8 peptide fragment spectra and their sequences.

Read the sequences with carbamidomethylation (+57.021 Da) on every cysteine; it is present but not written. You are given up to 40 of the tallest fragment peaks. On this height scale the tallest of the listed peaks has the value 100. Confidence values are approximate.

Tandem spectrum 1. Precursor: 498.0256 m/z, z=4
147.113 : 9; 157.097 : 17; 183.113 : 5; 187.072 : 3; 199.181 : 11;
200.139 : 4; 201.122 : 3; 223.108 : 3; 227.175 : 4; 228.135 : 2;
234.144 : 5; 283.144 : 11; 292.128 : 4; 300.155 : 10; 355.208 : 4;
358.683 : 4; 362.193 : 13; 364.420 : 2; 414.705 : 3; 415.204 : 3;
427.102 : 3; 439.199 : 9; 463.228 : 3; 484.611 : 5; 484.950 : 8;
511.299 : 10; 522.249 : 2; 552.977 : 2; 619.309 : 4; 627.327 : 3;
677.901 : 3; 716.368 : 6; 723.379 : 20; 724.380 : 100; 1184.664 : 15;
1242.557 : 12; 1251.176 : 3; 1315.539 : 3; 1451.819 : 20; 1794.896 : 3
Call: FYQVPGLSTGKHEVVLSK
Probability: 0.90
Error: +0.1 ppm; From protein: Phosphoribosylformylglycinamidine synthase (NEMVEDRAFT_v1g79992, A7RFF5); Neutral mass: 1988.073 Da
Labelled peaks:
147.113 : 9 [y1]; 157.097 : 17 [n/a]; 183.113 : 5 [n/a]; 187.072 : 3 [n/a]; 199.181 : 11 [n/a];
200.139 : 4 [n/a]; 201.122 : 3 [n/a]; 223.108 : 3 [n/a]; 227.175 : 4 [n/a]; 228.135 : 2 [n/a];
234.144 : 5 [y2]; 283.144 : 11 [a2]; 292.128 : 4 [n/a]; 300.155 : 10 [n/a]; 355.208 : 4 [n/a];
358.683 : 4 [n/a]; 362.193 : 13 [n/a]; 364.420 : 2 [n/a]; 414.705 : 3 [n/a]; 415.204 : 3 [n/a];
427.102 : 3 [n/a]; 439.199 : 9 [b3]; 463.228 : 3 [n/a]; 484.611 : 5 [y14³⁺]; 484.950 : 8 [y14³⁺ 13C];
511.299 : 10 [n/a]; 522.249 : 2 [n/a]; 552.977 : 2 [n/a]; 619.309 : 4 [n/a]; 627.327 : 3 [n/a];
677.901 : 3 [n/a]; 716.368 : 6 [n/a]; 723.379 : 20 [n/a]; 724.380 : 100 [n/a]; 1184.664 : 15 [y11];
1242.557 : 12 [n/a]; 1251.176 : 3 [n/a]; 1315.539 : 3 [n/a]; 1451.819 : 20 [y14]; 1794.896 : 3 [n/a]

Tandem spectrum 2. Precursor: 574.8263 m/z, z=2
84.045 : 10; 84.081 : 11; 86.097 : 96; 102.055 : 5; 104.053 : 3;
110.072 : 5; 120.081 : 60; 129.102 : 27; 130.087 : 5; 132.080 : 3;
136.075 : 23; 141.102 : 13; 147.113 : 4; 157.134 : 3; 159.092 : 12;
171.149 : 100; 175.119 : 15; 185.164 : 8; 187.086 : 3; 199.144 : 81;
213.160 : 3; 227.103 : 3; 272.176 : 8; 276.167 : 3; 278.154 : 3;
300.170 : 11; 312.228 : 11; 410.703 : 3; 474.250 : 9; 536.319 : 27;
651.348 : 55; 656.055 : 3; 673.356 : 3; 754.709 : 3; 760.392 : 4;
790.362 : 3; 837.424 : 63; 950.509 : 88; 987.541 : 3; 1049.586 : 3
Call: VVLWDFLTR
Probability: 0.99
Error: -0.8 ppm; From protein: Retinoblastoma-binding protein 5 (NEMVEDRAFT_v1g31888, A7RYD1); Neutral mass: 1147.638 Da
Labelled peaks:
84.045 : 10 [n/a]; 84.081 : 11 [n/a]; 86.097 : 96 [imm L/I]; 102.055 : 5 [n/a]; 104.053 : 3 [n/a];
110.072 : 5 [n/a]; 120.081 : 60 [imm F]; 129.102 : 27 [n/a]; 130.087 : 5 [n/a]; 132.080 : 3 [n/a];
136.075 : 23 [n/a]; 141.102 : 13 [n/a]; 147.113 : 4 [n/a]; 157.134 : 3 [n/a]; 159.092 : 12 [imm W];
171.149 : 100 [a2]; 175.119 : 15 [y1]; 185.164 : 8 [internal VL-CO]; 187.086 : 3 [n/a]; 199.144 : 81 [b2];
213.160 : 3 [internal VL]; 227.103 : 3 [n/a]; 272.176 : 8 [internal LW-CO]; 276.167 : 3 [y2]; 278.154 : 3 [n/a];
300.170 : 11 [internal LW]; 312.228 : 11 [b3]; 410.703 : 3 [y6-NH3²⁺]; 474.250 : 9 [n/a]; 536.319 : 27 [y4];
651.348 : 55 [y5]; 656.055 : 3 [n/a]; 673.356 : 3 [n/a]; 754.709 : 3 [n/a]; 760.392 : 4 [b6];
790.362 : 3 [n/a]; 837.424 : 63 [y6]; 950.509 : 88 [y7]; 987.541 : 3 [n/a]; 1049.586 : 3 [y8]

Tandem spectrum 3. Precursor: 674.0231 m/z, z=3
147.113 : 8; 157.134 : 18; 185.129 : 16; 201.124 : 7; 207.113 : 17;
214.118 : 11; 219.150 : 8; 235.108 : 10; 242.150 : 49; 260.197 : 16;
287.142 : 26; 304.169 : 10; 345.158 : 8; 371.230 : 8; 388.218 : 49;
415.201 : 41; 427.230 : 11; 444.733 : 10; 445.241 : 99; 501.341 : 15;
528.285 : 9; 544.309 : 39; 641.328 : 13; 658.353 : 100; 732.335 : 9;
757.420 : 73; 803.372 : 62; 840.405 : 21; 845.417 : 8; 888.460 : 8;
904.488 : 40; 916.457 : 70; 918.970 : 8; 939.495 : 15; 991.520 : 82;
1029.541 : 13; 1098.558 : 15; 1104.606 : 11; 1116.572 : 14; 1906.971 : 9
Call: LACTNKDILSFVNVGPGSK
Probability: 0.99
Error: +0.8 ppm; From protein: CLIC N-terminal domain-containing protein (NEMVEDRAFT_v1g242968, A7S5C0); Neutral mass: 2019.047 Da
Labelled peaks:
147.113 : 8 [y1]; 157.134 : 18 [a2]; 185.129 : 16 [b2]; 201.124 : 7 [internal LS]; 207.113 : 17 [internal SF-CO];
214.118 : 11 [y5-H2O²⁺]; 219.150 : 8 [n/a]; 235.108 : 10 [internal SF]; 242.150 : 49 [n/a]; 260.197 : 16 [n/a];
287.142 : 26 [n/a]; 304.169 : 10 [n/a]; 345.158 : 8 [b3]; 371.230 : 8 [n/a]; 388.218 : 49 [y4];
415.201 : 41 [n/a]; 427.230 : 11 [y5-H2O]; 444.733 : 10 [n/a]; 445.241 : 99 [y5]; 501.341 : 15 [n/a];
528.285 : 9 [n/a]; 544.309 : 39 [y6]; 641.328 : 13 [y7-NH3]; 658.353 : 100 [y7]; 732.335 : 9 [n/a];
757.420 : 73 [y8]; 803.372 : 62 [b7]; 840.405 : 21 [n/a]; 845.417 : 8 [n/a]; 888.460 : 8 [a8];
904.488 : 40 [y9]; 916.457 : 70 [b8]; 918.970 : 8 [n/a]; 939.495 : 15 [n/a]; 991.520 : 82 [y10];
1029.541 : 13 [b9]; 1098.558 : 15 [b10-H2O]; 1104.606 : 11 [y11]; 1116.572 : 14 [b10]; 1906.971 : 9 [y18]

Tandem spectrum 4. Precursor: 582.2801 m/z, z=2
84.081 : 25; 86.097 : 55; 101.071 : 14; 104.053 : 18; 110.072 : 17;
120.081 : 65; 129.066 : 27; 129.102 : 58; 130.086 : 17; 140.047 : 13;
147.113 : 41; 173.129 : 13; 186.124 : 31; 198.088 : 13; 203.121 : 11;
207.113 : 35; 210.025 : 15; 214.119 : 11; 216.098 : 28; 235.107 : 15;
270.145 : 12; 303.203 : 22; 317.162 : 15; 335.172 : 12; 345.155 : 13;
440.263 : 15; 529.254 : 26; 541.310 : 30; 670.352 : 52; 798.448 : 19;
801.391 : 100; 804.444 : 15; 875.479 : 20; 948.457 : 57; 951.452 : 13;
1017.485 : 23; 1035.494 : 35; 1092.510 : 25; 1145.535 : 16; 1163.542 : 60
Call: AGSFMETHGVK
Probability: 0.99
Error: +1.3 ppm; From protein: thioredoxin-disulfide reductase (NADPH) (NEMVEDRAFT_v1g188544, A7SDH7); Neutral mass: 1162.546 Da
Labelled peaks:
84.081 : 25 [imm K-NH3]; 86.097 : 55 [n/a]; 101.071 : 14 [a2]; 104.053 : 18 [imm M]; 110.072 : 17 [imm H];
120.081 : 65 [imm F]; 129.066 : 27 [b2]; 129.102 : 58 [y1-H2O]; 130.086 : 17 [y1-NH3]; 140.047 : 13 [n/a];
147.113 : 41 [y1]; 173.129 : 13 [n/a]; 186.124 : 31 [n/a]; 198.088 : 13 [b3-H2O]; 203.121 : 11 [n/a];
207.113 : 35 [internal SF-CO]; 210.025 : 15 [n/a]; 214.119 : 11 [n/a]; 216.098 : 28 [b3]; 235.107 : 15 [internal SF];
270.145 : 12 [n/a]; 303.203 : 22 [y3]; 317.162 : 15 [n/a]; 335.172 : 12 [n/a]; 345.155 : 13 [b4-H2O];
440.263 : 15 [y4]; 529.254 : 26 [n/a]; 541.310 : 30 [y5]; 670.352 : 52 [y6]; 798.448 : 19 [n/a];
801.391 : 100 [y7]; 804.444 : 15 [n/a]; 875.479 : 20 [n/a]; 948.457 : 57 [y8]; 951.452 : 13 [n/a];
1017.485 : 23 [y9-H2O]; 1035.494 : 35 [y9]; 1092.510 : 25 [y10]; 1145.535 : 16 [n/a]; 1163.542 : 60 [n/a]

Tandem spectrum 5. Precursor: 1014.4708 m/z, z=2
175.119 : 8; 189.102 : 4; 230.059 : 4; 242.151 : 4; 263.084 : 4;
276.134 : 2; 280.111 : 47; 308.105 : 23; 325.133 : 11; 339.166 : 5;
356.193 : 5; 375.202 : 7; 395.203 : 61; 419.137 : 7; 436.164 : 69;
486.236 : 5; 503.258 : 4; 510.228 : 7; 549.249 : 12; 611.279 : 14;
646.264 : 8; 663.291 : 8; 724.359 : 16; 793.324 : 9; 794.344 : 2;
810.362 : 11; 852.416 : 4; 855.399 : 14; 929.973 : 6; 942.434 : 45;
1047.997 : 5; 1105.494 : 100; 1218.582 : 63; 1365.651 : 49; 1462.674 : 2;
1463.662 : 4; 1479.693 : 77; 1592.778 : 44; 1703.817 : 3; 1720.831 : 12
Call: CFQLNFIYSMLTDGYR
Probability: 0.99
Error: -0.5 ppm; From protein: Uncharacterized protein (NEMVEDRAFT_v1g236715, A7RX67); Neutral mass: 2026.927 Da
Labelled peaks:
175.119 : 8 [y1]; 189.102 : 4 [n/a]; 230.059 : 4 [n/a]; 242.151 : 4 [internal QL]; 263.084 : 4 [n/a];
276.134 : 2 [internal FQ]; 280.111 : 47 [a2]; 308.105 : 23 [b2]; 325.133 : 11 [n/a]; 339.166 : 5 [n/a];
356.193 : 5 [internal QLN]; 375.202 : 7 [internal LNF]; 395.203 : 61 [y3]; 419.137 : 7 [b3-NH3]; 436.164 : 69 [b3];
486.236 : 5 [n/a]; 503.258 : 4 [internal FQLN]; 510.228 : 7 [y4]; 549.249 : 12 [b4]; 611.279 : 14 [y5];
646.264 : 8 [b5-NH3]; 663.291 : 8 [b5]; 724.359 : 16 [y6]; 793.324 : 9 [n/a]; 794.344 : 2 [n/a];
810.362 : 11 [b6]; 852.416 : 4 [n/a]; 855.399 : 14 [y7]; 929.973 : 6 [n/a]; 942.434 : 45 [y8];
1047.997 : 5 [n/a]; 1105.494 : 100 [y9]; 1218.582 : 63 [y10]; 1365.651 : 49 [y11]; 1462.674 : 2 [y12-NH3];
1463.662 : 4 [n/a]; 1479.693 : 77 [y12]; 1592.778 : 44 [y13]; 1703.817 : 3 [y14-NH3]; 1720.831 : 12 [y14]

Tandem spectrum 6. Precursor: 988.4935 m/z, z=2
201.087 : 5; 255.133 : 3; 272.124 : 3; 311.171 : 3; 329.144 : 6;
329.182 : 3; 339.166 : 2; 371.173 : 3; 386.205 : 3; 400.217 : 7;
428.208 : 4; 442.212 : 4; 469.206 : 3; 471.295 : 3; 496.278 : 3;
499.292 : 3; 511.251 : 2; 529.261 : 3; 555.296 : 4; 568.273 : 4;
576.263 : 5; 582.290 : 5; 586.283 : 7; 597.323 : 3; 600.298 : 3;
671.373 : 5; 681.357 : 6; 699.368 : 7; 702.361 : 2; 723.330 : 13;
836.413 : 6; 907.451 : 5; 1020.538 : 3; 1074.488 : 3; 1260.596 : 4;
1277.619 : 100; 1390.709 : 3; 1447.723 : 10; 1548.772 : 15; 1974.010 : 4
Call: AEAGVTGIPCLAIFNEEGK
Probability: 0.99
Error: +0.2 ppm; From protein: Thioredoxin domain-containing protein (NEMVEDRAFT_v1g246117, A7SM08); Neutral mass: 1974.972 Da
Labelled peaks:
201.087 : 5 [b2]; 255.133 : 3 [n/a]; 272.124 : 3 [b3]; 311.171 : 3 [n/a]; 329.144 : 6 [b4];
329.182 : 3 [internal AGVT]; 339.166 : 2 [n/a]; 371.173 : 3 [internal IPC]; 386.205 : 3 [n/a]; 400.217 : 7 [n/a];
428.208 : 4 [n/a]; 442.212 : 4 [internal PCLA]; 469.206 : 3 [n/a]; 471.295 : 3 [n/a]; 496.278 : 3 [n/a];
499.292 : 3 [n/a]; 511.251 : 2 [b6-H2O]; 529.261 : 3 [b6]; 555.296 : 4 [internal PCLAI]; 568.273 : 4 [b7-H2O];
576.263 : 5 [y5]; 582.290 : 5 [n/a]; 586.283 : 7 [b7]; 597.323 : 3 [n/a]; 600.298 : 3 [n/a];
671.373 : 5 [a8]; 681.357 : 6 [b8-H2O]; 699.368 : 7 [b8]; 702.361 : 2 [internal PCLAIF]; 723.330 : 13 [y6];
836.413 : 6 [y7]; 907.451 : 5 [y8]; 1020.538 : 3 [y9]; 1074.488 : 3 [n/a]; 1260.596 : 4 [y11-NH3];
1277.619 : 100 [y11]; 1390.709 : 3 [y12]; 1447.723 : 10 [y13]; 1548.772 : 15 [y14]; 1974.010 : 4 [n/a]

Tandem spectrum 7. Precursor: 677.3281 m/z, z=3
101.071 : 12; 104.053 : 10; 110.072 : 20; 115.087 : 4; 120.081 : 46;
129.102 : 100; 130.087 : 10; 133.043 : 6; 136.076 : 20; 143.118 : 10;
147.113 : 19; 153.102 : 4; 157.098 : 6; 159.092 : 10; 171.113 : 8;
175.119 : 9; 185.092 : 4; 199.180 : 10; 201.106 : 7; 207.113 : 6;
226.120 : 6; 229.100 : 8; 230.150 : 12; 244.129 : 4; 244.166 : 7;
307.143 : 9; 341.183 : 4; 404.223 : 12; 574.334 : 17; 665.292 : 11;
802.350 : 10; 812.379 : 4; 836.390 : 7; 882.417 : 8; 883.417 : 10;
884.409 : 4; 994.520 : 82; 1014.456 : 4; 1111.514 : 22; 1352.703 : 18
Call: TKEALDVDGWLHSGDVCK
Probability: 0.90
Error: +2.5 ppm; From protein: long-chain-fatty-acid--CoA ligase (NEMVEDRAFT_v1g231022, A7SW65); Neutral mass: 2028.962 Da
Labelled peaks:
101.071 : 12 [n/a]; 104.053 : 10 [n/a]; 110.072 : 20 [imm H]; 115.087 : 4 [n/a]; 120.081 : 46 [n/a];
129.102 : 100 [y1-H2O]; 130.087 : 10 [y1-NH3]; 133.043 : 6 [imm C(cam)]; 136.076 : 20 [n/a]; 143.118 : 10 [n/a];
147.113 : 19 [y1]; 153.102 : 4 [n/a]; 157.098 : 6 [n/a]; 159.092 : 10 [imm W]; 171.113 : 8 [n/a];
175.119 : 9 [n/a]; 185.092 : 4 [n/a]; 199.180 : 10 [n/a]; 201.106 : 7 [n/a]; 207.113 : 6 [n/a];
226.120 : 6 [n/a]; 229.100 : 8 [n/a]; 230.150 : 12 [b2]; 244.129 : 4 [n/a]; 244.166 : 7 [n/a];
307.143 : 9 [y2]; 341.183 : 4 [b3-H2O]; 404.223 : 12 [n/a]; 574.334 : 17 [n/a]; 665.292 : 11 [y6];
802.350 : 10 [y7]; 812.379 : 4 [n/a]; 836.390 : 7 [y15²⁺]; 882.417 : 8 [n/a]; 883.417 : 10 [n/a];
884.409 : 4 [n/a]; 994.520 : 82 [n/a]; 1014.456 : 4 [n/a]; 1111.514 : 22 [n/a]; 1352.703 : 18 [n/a]

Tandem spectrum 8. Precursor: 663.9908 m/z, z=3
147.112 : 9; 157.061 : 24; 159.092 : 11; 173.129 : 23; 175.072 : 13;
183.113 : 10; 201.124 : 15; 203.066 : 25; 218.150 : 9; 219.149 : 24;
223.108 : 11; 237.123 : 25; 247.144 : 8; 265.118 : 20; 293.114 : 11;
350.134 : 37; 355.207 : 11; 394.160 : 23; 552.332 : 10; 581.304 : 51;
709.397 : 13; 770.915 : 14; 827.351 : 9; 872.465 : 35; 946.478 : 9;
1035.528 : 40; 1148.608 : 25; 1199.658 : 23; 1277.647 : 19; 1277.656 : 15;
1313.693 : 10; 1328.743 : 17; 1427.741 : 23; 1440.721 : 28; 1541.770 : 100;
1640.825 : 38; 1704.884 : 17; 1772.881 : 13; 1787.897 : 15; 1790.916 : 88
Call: SDFVTYELYYKPEHAK
Probability: 0.99
Error: -0.7 ppm; From protein: Dynactin subunit 2 (NEMVEDRAFT_v1g242304, A7S251); Neutral mass: 1988.951 Da
Labelled peaks:
147.112 : 9 [y1]; 157.061 : 24 [n/a]; 159.092 : 11 [n/a]; 173.129 : 23 [n/a]; 175.072 : 13 [a2];
183.113 : 10 [n/a]; 201.124 : 15 [y2-NH3]; 203.066 : 25 [b2]; 218.150 : 9 [y2]; 219.149 : 24 [internal FV-CO];
223.108 : 11 [n/a]; 237.123 : 25 [internal TY-CO]; 247.144 : 8 [internal FV]; 265.118 : 20 [internal TY]; 293.114 : 11 [internal YE];
350.134 : 37 [b3]; 355.207 : 11 [y3]; 394.160 : 23 [internal TYE]; 552.332 : 10 [n/a]; 581.304 : 51 [y5];
709.397 : 13 [y6]; 770.915 : 14 [n/a]; 827.351 : 9 [n/a]; 872.465 : 35 [y7]; 946.478 : 9 [n/a];
1035.528 : 40 [y8]; 1148.608 : 25 [y9]; 1199.658 : 23 [n/a]; 1277.647 : 19 [n/a]; 1277.656 : 15 [y10];
1313.693 : 10 [n/a]; 1328.743 : 17 [n/a]; 1427.741 : 23 [n/a]; 1440.721 : 28 [y11]; 1541.770 : 100 [y12];
1640.825 : 38 [y13]; 1704.884 : 17 [n/a]; 1772.881 : 13 [n/a]; 1787.897 : 15 [y14]; 1790.916 : 88 [n/a]

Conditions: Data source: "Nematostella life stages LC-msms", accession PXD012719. organism=Nematostella vectensis. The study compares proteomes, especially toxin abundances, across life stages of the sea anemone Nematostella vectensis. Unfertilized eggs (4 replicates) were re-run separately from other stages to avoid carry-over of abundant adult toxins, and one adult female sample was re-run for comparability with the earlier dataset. Digestion of the proteins employed trypsin. Instrument of acquisition: Q Exactive. Charge deconvolution was applied to those fragments whose charge was readable.